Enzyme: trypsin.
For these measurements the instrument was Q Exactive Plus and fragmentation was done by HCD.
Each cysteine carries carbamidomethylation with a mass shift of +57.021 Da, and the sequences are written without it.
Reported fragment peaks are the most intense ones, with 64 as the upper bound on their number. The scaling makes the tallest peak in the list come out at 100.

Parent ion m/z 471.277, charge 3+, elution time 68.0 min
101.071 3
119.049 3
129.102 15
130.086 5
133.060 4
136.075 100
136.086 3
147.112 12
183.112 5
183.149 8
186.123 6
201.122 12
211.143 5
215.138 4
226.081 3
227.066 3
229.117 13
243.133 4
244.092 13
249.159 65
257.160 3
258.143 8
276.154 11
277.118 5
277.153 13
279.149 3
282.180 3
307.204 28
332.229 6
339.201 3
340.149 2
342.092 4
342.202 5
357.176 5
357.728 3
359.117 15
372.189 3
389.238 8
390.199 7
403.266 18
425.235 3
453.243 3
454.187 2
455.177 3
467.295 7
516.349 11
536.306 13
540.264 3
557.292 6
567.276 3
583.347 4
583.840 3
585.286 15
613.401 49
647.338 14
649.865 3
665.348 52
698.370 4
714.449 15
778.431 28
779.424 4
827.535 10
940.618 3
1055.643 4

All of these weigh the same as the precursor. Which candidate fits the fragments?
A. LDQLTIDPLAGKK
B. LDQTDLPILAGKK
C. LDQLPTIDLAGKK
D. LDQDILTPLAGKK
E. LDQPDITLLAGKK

D: LDQDILTPLAGKK. Match counts for b and y ions: 10 for A, 8 for B, 8 for C, 16 for D and 8 for E.

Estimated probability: 0.99
Ion assignments:
ion	m/z
y1	147.112
y3	332.229
y4	403.266
y5	516.349
y6	613.401
y6²⁺	307.204
y7	714.449
y7²⁺	357.728
y8	827.535
y9	940.618
y10	1055.643
y12²⁺	649.865
b2	229.117
b3	357.176
b5	585.286
b6	698.370
y1-H2O	129.102
y1-NH3	130.086
y11-H2O²⁺	583.347
y11-NH3²⁺	583.840
b3-NH3	340.149
b4-NH3	455.177
b5-H2O	567.276
a2	201.122
a5	557.292
int AGK	257.160
int PLA	282.180
int PLAG	339.201
int DIL	342.202
int DQD	359.117
int PLAGK	467.295
imm. Q	101.071
Apparently also in the isolation window: YLEFIEK (2+, m/z 471.25): y2 276.154, b2 277.153, y3 389.238, y4 536.306, y5 665.348, y6 778.431